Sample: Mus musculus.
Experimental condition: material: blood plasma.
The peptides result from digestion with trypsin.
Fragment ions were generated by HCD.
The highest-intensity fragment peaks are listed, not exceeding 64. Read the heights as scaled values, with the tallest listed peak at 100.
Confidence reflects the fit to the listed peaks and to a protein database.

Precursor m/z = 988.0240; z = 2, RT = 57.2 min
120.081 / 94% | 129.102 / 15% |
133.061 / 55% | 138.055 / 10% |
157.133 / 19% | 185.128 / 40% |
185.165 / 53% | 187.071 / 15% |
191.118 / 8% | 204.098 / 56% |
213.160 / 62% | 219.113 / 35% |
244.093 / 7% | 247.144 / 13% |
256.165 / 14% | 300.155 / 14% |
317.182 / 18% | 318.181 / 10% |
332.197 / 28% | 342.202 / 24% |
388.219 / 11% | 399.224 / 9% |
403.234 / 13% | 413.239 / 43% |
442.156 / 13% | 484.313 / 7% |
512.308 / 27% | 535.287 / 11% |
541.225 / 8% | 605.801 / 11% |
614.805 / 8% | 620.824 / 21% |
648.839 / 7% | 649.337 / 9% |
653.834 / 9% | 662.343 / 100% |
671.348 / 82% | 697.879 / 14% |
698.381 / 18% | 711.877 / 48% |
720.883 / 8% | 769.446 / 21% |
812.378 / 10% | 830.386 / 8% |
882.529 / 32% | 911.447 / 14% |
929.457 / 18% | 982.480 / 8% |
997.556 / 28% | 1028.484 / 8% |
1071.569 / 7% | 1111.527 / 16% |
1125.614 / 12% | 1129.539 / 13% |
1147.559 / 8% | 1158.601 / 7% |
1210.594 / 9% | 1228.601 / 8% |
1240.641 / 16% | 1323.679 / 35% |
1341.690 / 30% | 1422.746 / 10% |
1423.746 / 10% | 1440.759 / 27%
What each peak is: 133.061 y1 | 204.098 y2 | 317.182 y3 | 388.219 y4 | 535.287 y5 | 213.160 b2 | 342.202 b3 | 413.239 b4 | 512.308 b5 | 769.446 b7 | 882.529 b8 | 997.556 b9 | 1125.614 b10 | 1240.641 b11 | 620.824 b11++ | 1341.690 b12 | 671.348 b12++ | 1440.759 b13 | 720.883 b13++ | 187.071 y2-NH3 | 300.155 y3-NH3 | 1323.679 b12-H2O | 662.343 b12-H2O++ | 1422.746 b13-H2O | 711.877 b13-H2O++ | 185.165 a2 | 484.313 a5 | 157.133 int(AL-CO) | 185.128 int(AL) | 191.118 int(FA-CO) | 219.113 int(FA) | 244.093 int(DQ) | 247.144 int(VF) | 256.165 int(ALA) | 318.181 int(VFA) | 332.197 int(FAL) | 399.224 int(VEAV) | 403.234 int(FALA) | 120.081 F immonium | 1423.746 b13-H2O isotope
Candidate peptides: {"IVEAVKELDQDTVFALAN": "secure, 99%"}
Theoretical neutral mass: 1974.0310 Da
Backbone bonds with an ion: 15 of 17
Neutral mass: 1974.033 Da
Stretches of unproven order: I1-V2, K6-E7